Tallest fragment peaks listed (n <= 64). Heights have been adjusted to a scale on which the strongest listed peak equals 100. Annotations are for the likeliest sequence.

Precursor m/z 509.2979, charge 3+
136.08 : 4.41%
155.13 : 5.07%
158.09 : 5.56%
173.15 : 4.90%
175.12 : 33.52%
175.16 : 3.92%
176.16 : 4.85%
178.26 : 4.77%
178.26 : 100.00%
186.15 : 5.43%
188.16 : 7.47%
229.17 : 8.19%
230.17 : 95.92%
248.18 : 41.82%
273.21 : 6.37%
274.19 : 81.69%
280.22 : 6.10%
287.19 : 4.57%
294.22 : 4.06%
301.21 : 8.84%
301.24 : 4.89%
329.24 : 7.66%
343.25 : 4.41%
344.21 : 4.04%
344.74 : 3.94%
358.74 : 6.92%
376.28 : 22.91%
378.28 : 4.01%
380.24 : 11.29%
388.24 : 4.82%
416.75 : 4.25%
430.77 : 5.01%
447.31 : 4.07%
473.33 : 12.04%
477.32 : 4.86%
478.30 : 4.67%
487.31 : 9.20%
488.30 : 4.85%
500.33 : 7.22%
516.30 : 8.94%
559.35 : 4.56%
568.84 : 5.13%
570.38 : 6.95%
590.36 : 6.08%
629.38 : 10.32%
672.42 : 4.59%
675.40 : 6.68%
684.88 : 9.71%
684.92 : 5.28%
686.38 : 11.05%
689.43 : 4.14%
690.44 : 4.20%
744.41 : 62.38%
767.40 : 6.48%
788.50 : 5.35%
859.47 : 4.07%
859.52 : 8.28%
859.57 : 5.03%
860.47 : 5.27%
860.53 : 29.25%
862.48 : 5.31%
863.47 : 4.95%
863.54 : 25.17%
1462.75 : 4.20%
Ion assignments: 175.12 y1, 767.40 y6, 294.22 b1++, 380.24 b3++, 860.53 b4, 430.77 b4++, 487.31 b5++, 568.84 b6++, 158.09 y1-NH3, 478.30 b5-H2O++, 136.08 imm(Y), 230.17 tag ion
Sequences that fit:
  [TMT6plex]-K[TMT6plex]GDTIYNTR	very likely
Molecular formula: C61[13C]8H114N16[15N]2O20 | Monoisotopic mass: 1524.8666 Da | Mass error: +3.5 ppm | Bonds covered: 6 of 8 | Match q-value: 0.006 | Protein: Elongation factor G, mitochondrial (Gfm1, G3I518) | Taxon: Cricetulus griseus | Order taken from the database: G2-D3, N7-T8

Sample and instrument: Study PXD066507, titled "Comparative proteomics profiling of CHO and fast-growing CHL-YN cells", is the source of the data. The sample derives from Cricetulus griseus. Experimental condition: tmt channels: CHO-K1-IgG cells, CHL-YN-IgG cells, lung tissue (triplicates); fraction: 12. The digestion used trypsin. Fragmentation: HCD; instrument: Orbitrap Fusion Lumos.